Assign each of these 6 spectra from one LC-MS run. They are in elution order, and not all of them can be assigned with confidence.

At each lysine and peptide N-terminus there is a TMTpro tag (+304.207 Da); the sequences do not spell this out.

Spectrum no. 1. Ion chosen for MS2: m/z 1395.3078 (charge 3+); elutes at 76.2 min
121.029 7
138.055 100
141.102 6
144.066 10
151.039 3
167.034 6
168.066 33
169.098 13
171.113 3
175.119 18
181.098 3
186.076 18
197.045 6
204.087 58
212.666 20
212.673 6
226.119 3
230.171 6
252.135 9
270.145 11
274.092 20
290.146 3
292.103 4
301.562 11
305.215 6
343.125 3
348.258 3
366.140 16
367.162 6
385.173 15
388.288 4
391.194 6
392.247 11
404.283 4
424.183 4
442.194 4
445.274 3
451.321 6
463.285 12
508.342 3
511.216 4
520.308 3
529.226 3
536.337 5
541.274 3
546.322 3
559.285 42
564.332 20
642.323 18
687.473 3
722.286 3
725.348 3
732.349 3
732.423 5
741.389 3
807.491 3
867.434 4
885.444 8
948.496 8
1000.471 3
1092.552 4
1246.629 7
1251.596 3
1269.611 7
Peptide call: SATPATDGSAT[+79.9663]PATDGSVTPATDGSITPATDGSVT[+79.9663]PATDR isolated at M+2
Conf.: tentative
Close rivals: SATPATDGSATPATDGSVTPATDGSIT[+79.9663]PATDGSVT[+79.9663]PATDR isolated at M+2 (doubtful); SATPATDGSATPATDGSVT[+79.9663]PATDGSITPATDGSVT[+79.9663]PATDR isolated at M+2 (doubtful)
Neutral mass: 4182.902 Da (M+2 peak)
Ion assignments under the best match:
121.029 7 ?
138.055 100 ?
141.102 6 ?
144.066 10 ?
151.039 3 ?
167.034 6 ?
168.066 33 ?
169.098 13 ?
171.113 3 ?
175.119 18 y1
181.098 3 ?
186.076 18 ?
197.045 6 ?
204.087 58 ?
212.666 20 ?
212.673 6 ?
226.119 3 ?
230.171 6 ?
252.135 9 internal ATP-H2O
270.145 11 internal ATP
274.092 20 ?
290.146 3 y2
292.103 4 ?
301.562 11 ?
305.215 6 intact tag
343.125 3 ?
348.258 3 ?
366.140 16 ?
367.162 6 ?
385.173 15 internal PATD
388.288 4 ?
391.194 6 y3
392.247 11 b1
404.283 4 ?
424.183 4 ?
442.194 4 internal PATDG
445.274 3 b2-H2O
451.321 6 ?
463.285 12 b2
508.342 3 ?
511.216 4 ?
520.308 3 ?
529.226 3 internal PATDGS
536.337 5 a3
541.274 3 y5-H2O
546.322 3 b3-H2O
559.285 42 y5
564.332 20 b3
642.323 18 y6-H3PO4
687.473 3 ?
722.286 3 y6-H2O
725.348 3 ?
732.349 3 ?
732.423 5 b5
741.389 3 y7-H3PO4
807.491 3 ?
867.434 4 ?
885.444 8 y9-H3PO4
948.496 8 b7
1000.471 3 y10-H3PO4
1092.552 4 b9
1246.629 7 b11-H3PO4
1251.596 3 ?
1269.611 7 y13-H3PO4

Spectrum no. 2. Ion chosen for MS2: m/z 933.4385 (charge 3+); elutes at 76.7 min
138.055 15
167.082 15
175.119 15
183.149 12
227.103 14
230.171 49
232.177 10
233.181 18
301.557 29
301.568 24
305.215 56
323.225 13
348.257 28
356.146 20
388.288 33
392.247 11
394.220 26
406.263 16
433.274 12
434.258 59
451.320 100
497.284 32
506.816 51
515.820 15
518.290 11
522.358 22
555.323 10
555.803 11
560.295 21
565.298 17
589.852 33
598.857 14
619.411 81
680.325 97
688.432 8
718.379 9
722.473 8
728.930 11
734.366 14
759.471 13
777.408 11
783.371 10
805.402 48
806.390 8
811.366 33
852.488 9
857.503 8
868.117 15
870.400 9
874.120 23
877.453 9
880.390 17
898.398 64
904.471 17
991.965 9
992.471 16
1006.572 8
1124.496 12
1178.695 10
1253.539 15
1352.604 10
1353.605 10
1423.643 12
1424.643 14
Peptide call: EMDMSPEEVAPS[+79.9663]PRAS[+79.9663]PAK isolated at M+1
Conf.: confident
Molecular formula: C100[13C]14H189N25[15N]4O43P2S2
Monoisotopic mass: 2796.2762 Da
Share of listed intensity explained: 53%
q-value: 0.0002
Protein match: E3 ubiquitin-protein ligase TRIM32 (Trim32, Q8CH72)
Taxon: Mus musculus
Neutral mass: 2797.294 Da (M+1 peak)
Residues whose order the peaks leave open: P6-E7, P11-S12, P13-S16
Ion assignments:
138.055 15 ?
167.082 15 ?
175.119 15 ?
183.149 12 ?
227.103 14 internal PE
230.171 49 ?
232.177 10 ?
233.181 18 ?
301.557 29 ?
301.568 24 ?
305.215 56 intact tag
323.225 13 ?
348.257 28 ?
356.146 20 internal PEE
388.288 33 ?
392.247 11 ?
394.220 26 ?
406.263 16 a1
433.274 12 ?
434.258 59 b1
451.320 100 y1
497.284 32 ?
506.816 51 y7-H3PO4++
515.820 15 ?
518.290 11 ?
522.358 22 y2
555.323 10 ?
555.803 11 y7++
560.295 21 ?
565.298 17 b2
589.852 33 ?
598.857 14 ?
619.411 81 y3
680.325 97 b3
688.432 8 y4-H3PO4
718.379 9 ?
722.473 8 ?
728.930 11 ?
734.366 14 ?
759.471 13 y5-H3PO4
777.408 11 ?
783.371 10 a4
805.402 48 ?
806.390 8 ?
811.366 33 b4
852.488 9 ?
857.503 8 ?
868.117 15 ?
870.400 9 a5
874.120 23 ?
877.453 9 ?
880.390 17 b5-H2O
898.398 64 b5
904.471 17 ?
991.965 9 ?
992.471 16 ?
1006.572 8 ?
1124.496 12 b7
1178.695 10 ?
1253.539 15 b8
1352.604 10 b9
1353.605 10 b9 isotope
1423.643 12 b10
1424.643 14 b10 isotope

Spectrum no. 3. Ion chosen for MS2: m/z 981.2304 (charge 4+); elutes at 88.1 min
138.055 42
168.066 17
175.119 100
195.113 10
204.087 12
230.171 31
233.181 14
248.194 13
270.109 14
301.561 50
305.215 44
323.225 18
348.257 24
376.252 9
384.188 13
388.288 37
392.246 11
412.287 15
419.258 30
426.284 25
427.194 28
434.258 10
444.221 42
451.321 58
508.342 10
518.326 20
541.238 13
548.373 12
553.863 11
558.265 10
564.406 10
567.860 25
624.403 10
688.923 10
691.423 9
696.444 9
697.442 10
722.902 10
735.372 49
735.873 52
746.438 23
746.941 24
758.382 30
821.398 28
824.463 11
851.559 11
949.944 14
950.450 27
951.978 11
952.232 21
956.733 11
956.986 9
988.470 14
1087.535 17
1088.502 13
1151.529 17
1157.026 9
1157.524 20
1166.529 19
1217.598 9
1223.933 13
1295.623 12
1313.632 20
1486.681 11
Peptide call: NKPSVLEDS[+79.9663]SFEGAEGDRPEVTESINPGDR isolated at M+2
Conf.: tentative
Close rivals: NKPSVLEDSS[+79.9663]FEGAEGDRPEVTESINPGDR isolated at M+2 (tentative)
Protein match: Lysosomal-trafficking regulator (Lyst, P97412)
Taxon: Mus musculus
Neutral mass: 3920.892 Da (M+2 peak)
Ion assignments under the best match:
138.055 42 ?
168.066 17 ?
175.119 100 y1
195.113 10 ?
204.087 12 ?
230.171 31 ?
233.181 14 ?
248.194 13 ?
270.109 14 internal PGD
301.561 50 ?
305.215 44 intact tag
323.225 18 ?
348.257 24 ?
376.252 9 ?
384.188 13 ?
388.288 37 ?
392.246 11 ?
412.287 15 ?
419.258 30 b1
426.284 25 b2++
427.194 28 y4-NH3
434.258 10 ?
444.221 42 y4
451.321 58 ?
508.342 10 ?
518.326 20 b4++
541.238 13 y5-NH3
548.373 12 ?
553.863 11 ?
558.265 10 y5
564.406 10 ?
567.860 25 b5++
624.403 10 b6++
688.923 10 b7++
691.423 9 ?
696.444 9 ?
697.442 10 ?
722.902 10 ?
735.372 49 y13++
735.873 52 y13++ isotope
746.438 23 b8++
746.941 24 b8++ isotope
758.382 30 y7
821.398 28 y15++
824.463 11 b10-H3PO4++
851.559 11 b2
949.944 14 y18++
950.450 27 y18++ isotope
951.978 11 ?
952.232 21 ?
956.733 11 ?
956.986 9 ?
988.470 14 y9
1087.535 17 y10
1088.502 13 ?
1151.529 17 ?
1157.026 9 ?
1157.524 20 ?
1166.529 19 ?
1217.598 9 ?
1223.933 13 ?
1295.623 12 y12-H2O
1313.632 20 y12
1486.681 11 ?

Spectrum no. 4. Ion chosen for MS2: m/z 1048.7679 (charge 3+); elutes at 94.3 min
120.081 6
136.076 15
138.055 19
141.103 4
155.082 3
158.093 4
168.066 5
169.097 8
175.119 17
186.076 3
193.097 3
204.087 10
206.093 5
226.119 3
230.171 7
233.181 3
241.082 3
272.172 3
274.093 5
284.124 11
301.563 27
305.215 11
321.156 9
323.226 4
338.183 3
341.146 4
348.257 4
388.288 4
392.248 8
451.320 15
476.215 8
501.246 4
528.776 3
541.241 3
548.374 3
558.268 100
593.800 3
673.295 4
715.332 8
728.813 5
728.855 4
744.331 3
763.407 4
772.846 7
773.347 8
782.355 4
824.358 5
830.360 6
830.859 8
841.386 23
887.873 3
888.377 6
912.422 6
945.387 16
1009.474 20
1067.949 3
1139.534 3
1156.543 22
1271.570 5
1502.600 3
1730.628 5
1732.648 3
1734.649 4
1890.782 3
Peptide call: SYS[+79.9663]RFEEEDDDDDFPAPADGYYR isolated at M+1
Conf.: fairly confident
Close rivals: S[+79.9663]YSRFEEEDDDDDFPAPADGYYR isolated at M+1 (doubtful)
Molecular formula: C128[13C]7H185N30[15N]2O53P
Monoisotopic mass: 3142.2678 Da
Share of listed intensity explained: 67%
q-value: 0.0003
Protein match: Synaptic vesicle glycoprotein 2A (Sv2a, Q9JIS5)
Taxon: Mus musculus
Neutral mass: 3143.282 Da (M+1 peak)
Residues whose order the peaks leave open: Y2-D12
Ion assignments under the best match:
120.081 6 imm(F)
136.076 15 imm(Y)
138.055 19 ?
141.103 4 internal PA-CO
155.082 3 ?
158.093 4 y1-NH3
168.066 5 ?
169.097 8 internal PA
175.119 17 y1
186.076 3 ?
193.097 3 ?
204.087 10 ?
206.093 5 ?
226.119 3 ?
230.171 7 ?
233.181 3 ?
241.082 3 ?
272.172 3 ?
274.093 5 ?
284.124 11 internal PAD
301.563 27 ?
305.215 11 intact tag
321.156 9 y2-NH3
323.226 4 ?
338.183 3 y2
341.146 4 internal PADG
348.257 4 ?
388.288 4 ?
392.248 8 b1
451.320 15 ?
476.215 8 ?
501.246 4 y3
528.776 3 b6-H3PO4++
541.241 3 y4-NH3
548.374 3 ?
558.268 100 y4
593.800 3 ?
673.295 4 y5
715.332 8 b9-H3PO4++
728.813 5 ?
728.855 4 ?
744.331 3 y6
763.407 4 ?
772.846 7 b10-H3PO4++
773.347 8 b10-H3PO4++ isotope
782.355 4 ?
824.358 5 y7-NH3
830.360 6 b11-H3PO4++
830.859 8 b11-H3PO4++ isotope
841.386 23 y7
887.873 3 b12-H3PO4++
888.377 6 b12-H3PO4++ isotope
912.422 6 y8
945.387 16 b13-H3PO4++
1009.474 20 y9
1067.949 3 ?
1139.534 3 ?
1156.543 22 y10
1271.570 5 y11
1502.600 3 ?
1730.628 5 ?
1732.648 3 ?
1734.649 4 ?
1890.782 3 ?

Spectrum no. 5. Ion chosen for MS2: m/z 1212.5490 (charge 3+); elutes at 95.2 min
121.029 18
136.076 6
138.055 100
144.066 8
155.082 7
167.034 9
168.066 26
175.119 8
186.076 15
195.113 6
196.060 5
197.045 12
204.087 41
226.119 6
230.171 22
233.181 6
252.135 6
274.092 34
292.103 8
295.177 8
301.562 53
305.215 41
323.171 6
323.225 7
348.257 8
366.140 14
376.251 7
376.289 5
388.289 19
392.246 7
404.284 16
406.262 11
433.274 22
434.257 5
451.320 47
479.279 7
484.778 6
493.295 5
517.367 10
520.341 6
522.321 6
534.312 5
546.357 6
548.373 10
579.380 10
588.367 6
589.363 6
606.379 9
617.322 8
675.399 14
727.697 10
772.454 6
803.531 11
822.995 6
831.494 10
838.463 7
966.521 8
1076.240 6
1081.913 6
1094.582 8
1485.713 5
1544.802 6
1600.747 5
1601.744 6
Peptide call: QLEYQQFEDDKLS[+79.9663]QRS[+79.9663]SS[+79.9663]S[+79.9663]K
Conf.: doubtful
Close rivals: QLEYQQFEDDKLS[+79.9663]QRS[+79.9663]S[+79.9663]SS[+79.9663]K (doubtful); QLEYQQFEDDKLS[+79.9663]QRSS[+79.9663]S[+79.9663]S[+79.9663]K (doubtful); QLEYQQFEDDKLSQRS[+79.9663]S[+79.9663]S[+79.9663]S[+79.9663]K (doubtful)
Neutral mass: 3634.625 Da
Ion assignments under the best match:
121.029 18 ?
136.076 6 imm(Y)
138.055 100 ?
144.066 8 ?
155.082 7 ?
167.034 9 ?
168.066 26 ?
175.119 8 ?
186.076 15 ?
195.113 6 ?
196.060 5 ?
197.045 12 ?
204.087 41 ?
226.119 6 ?
230.171 22 ?
233.181 6 ?
252.135 6 ?
274.092 34 ?
292.103 8 ?
295.177 8 ?
301.562 53 ?
305.215 41 intact tag
323.171 6 ?
323.225 7 ?
348.257 8 ?
366.140 14 ?
376.251 7 ?
376.289 5 ?
388.289 19 ?
392.246 7 ?
404.284 16 ?
406.262 11 ?
433.274 22 b1
434.257 5 ?
451.320 47 y1
479.279 7 ?
484.778 6 ?
493.295 5 ?
517.367 10 ?
520.341 6 y2-H3PO4
522.321 6 ?
534.312 5 ?
546.357 6 b2
548.373 10 ?
579.380 10 ?
588.367 6 ?
589.363 6 ?
606.379 9 ?
617.322 8 ?
675.399 14 b3
727.697 10 ?
772.454 6 ?
803.531 11 ?
822.995 6 ?
831.494 10 ?
838.463 7 b4
966.521 8 b5
1076.240 6 ?
1081.913 6 ?
1094.582 8 b6
1485.713 5 b9
1544.802 6 ?
1600.747 5 b10
1601.744 6 b10 isotope

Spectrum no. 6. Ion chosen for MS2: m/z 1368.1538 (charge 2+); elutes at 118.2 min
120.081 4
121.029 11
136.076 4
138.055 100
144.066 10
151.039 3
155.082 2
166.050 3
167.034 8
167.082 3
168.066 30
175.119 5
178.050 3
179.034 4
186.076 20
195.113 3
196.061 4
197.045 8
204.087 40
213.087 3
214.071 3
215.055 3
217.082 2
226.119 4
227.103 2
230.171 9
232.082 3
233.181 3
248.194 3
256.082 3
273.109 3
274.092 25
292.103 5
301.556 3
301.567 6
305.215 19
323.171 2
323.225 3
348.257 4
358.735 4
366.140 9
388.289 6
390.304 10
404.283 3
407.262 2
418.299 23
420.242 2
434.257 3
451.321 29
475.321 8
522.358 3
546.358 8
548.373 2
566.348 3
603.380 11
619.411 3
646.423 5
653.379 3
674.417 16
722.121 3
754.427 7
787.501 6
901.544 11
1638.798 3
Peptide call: LGAGALNPGS[+79.9663]YAS[+79.9663]LEDTSDK isolated at M+1
Conf.: tentative
Close rivals: LGAGALNPGSY[+79.9663]AS[+79.9663]LEDTSDK isolated at M+1 (doubtful); LGAGALNPGS[+79.9663]Y[+79.9663]ASLEDTSDK isolated at M+1 (doubtful)
Protein match: CLIP-associating protein 2 (Clasp2, Q8BRT1)
Taxon: Mus musculus
Neutral mass: 2734.293 Da (M+1 peak)
Ion assignments under the best match:
120.081 4 ?
121.029 11 ?
136.076 4 imm(Y)
138.055 100 ?
144.066 10 ?
151.039 3 ?
155.082 2 ?
166.050 3 ?
167.034 8 ?
167.082 3 ?
168.066 30 ?
175.119 5 ?
178.050 3 ?
179.034 4 ?
186.076 20 ?
195.113 3 ?
196.061 4 ?
197.045 8 ?
204.087 40 ?
213.087 3 ?
214.071 3 ?
215.055 3 ?
217.082 2 ?
226.119 4 ?
227.103 2 ?
230.171 9 ?
232.082 3 ?
233.181 3 ?
248.194 3 ?
256.082 3 ?
273.109 3 ?
274.092 25 ?
292.103 5 ?
301.556 3 ?
301.567 6 ?
305.215 19 intact tag
323.171 2 ?
323.225 3 ?
348.257 4 ?
358.735 4 ?
366.140 9 ?
388.289 6 ?
390.304 10 a1
404.283 3 ?
407.262 2 ?
418.299 23 b1
420.242 2 ?
434.257 3 ?
451.321 29 y1
475.321 8 b2
522.358 3 ?
546.358 8 b3
548.373 2 ?
566.348 3 y2
603.380 11 b4
619.411 3 ?
646.423 5 a5
653.379 3 y3
674.417 16 b5
722.121 3 ?
754.427 7 y4
787.501 6 b6
901.544 11 b7
1638.798 3 ?

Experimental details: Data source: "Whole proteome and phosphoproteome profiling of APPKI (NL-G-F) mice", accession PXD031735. Sample organism: Mus musculus. Sample details: material: brain. Proteins were subjected to digestion with trypsin. MS instrument: Q Exactive HF | fragmentation: HCD.